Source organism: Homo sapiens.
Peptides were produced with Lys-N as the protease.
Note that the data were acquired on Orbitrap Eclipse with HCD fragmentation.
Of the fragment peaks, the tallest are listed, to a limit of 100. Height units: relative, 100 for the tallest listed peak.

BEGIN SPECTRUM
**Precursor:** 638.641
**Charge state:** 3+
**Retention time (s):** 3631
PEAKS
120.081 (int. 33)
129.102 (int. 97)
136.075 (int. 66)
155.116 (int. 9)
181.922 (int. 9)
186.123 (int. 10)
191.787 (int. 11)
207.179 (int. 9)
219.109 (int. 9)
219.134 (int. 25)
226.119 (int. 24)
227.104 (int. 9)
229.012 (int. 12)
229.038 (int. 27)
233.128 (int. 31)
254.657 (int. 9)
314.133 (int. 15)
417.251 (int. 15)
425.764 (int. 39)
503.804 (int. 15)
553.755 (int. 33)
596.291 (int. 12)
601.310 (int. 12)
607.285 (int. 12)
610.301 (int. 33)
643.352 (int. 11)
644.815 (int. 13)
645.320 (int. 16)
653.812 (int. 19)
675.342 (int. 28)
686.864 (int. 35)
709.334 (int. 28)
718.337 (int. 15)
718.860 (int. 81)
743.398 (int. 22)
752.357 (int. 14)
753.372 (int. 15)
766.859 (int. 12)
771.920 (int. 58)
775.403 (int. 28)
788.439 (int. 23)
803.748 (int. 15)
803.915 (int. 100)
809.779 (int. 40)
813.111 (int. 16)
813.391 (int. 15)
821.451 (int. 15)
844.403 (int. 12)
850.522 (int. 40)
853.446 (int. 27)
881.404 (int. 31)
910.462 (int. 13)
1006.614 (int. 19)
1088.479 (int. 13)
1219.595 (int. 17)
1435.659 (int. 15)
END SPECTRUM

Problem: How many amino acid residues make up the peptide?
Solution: Its length is 16 residues.

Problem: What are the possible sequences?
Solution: KLDHEEEPQLSEPYLS (99%)

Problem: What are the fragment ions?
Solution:
immonium Y: 136.08
y2: 219.13
SEP internal: 314.13
b9^2: 553.76
b10^2: 610.30
b11-18^2: 644.82
b11-18^2 isotope: 645.32
b11^2: 653.81
b12-18^2: 709.33
b12^2: 718.34
b6: 752.36
b13^2: 766.86
b7: 881.40
b9-18: 1088.48
b10: 1219.60
b12: 1435.66